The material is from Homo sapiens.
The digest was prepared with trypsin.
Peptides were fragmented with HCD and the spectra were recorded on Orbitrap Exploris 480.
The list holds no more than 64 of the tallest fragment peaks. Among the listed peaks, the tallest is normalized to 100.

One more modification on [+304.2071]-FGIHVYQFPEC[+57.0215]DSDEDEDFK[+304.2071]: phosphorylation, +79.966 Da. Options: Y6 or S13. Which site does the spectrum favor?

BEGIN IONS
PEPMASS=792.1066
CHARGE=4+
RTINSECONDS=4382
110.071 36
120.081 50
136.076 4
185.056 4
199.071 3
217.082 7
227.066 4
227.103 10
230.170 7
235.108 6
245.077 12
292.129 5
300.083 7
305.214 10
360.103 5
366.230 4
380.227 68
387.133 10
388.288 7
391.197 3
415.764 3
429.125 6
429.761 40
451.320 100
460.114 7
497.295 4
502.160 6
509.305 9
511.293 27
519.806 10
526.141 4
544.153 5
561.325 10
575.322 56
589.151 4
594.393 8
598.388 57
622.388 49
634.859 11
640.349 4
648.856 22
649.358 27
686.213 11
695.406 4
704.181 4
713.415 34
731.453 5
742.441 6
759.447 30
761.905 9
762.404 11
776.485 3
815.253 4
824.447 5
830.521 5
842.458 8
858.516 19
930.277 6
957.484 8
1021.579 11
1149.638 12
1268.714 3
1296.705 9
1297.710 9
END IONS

The modification sits at S13, so the peptide is [+304.2071]-FGIHVYQFPEC[+57.0215]DS[+79.9663]DEDEDFK[+304.2071]. A modification at S13 accounts for b6²⁺ at 511.293, b7²⁺ at 575.322 and b8²⁺ at 648.856, whereas one at Y6 does not.

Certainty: near certain, 99%
Interpreted peaks:
451.320	y1
380.227	b4²⁺
598.388	y2
575.322	b7²⁺
120.081	Imm-F
622.388	b3
429.761	b5²⁺
110.071	Imm-H
713.415	y3
759.447	b4
649.358	b8²⁺+i
511.293	b6²⁺
648.856	b8²⁺
858.516	b5
245.077	internal DE
1149.638	b7
1021.579	b6
762.404	b10²⁺+i
387.133	internal PEC[+57.0215]
227.103	internal PE
305.214	cleaved tag
1297.710	b8+i
509.305	b2
761.905	b10²⁺
1296.705	b8
957.484	y5
842.458	y4
594.393	a3
217.082	internal DE-CO
502.160	internal PEC[+57.0215]D
824.447	y4-H2O
731.453	a4
830.521	a5
292.129	internal YQ
360.103	internal DED
136.076	Imm-Y
227.066	internal DE-H2O
695.406	y3-H2O
640.349	b8-NH3²⁺
391.197	internal VYQ
1268.714	a8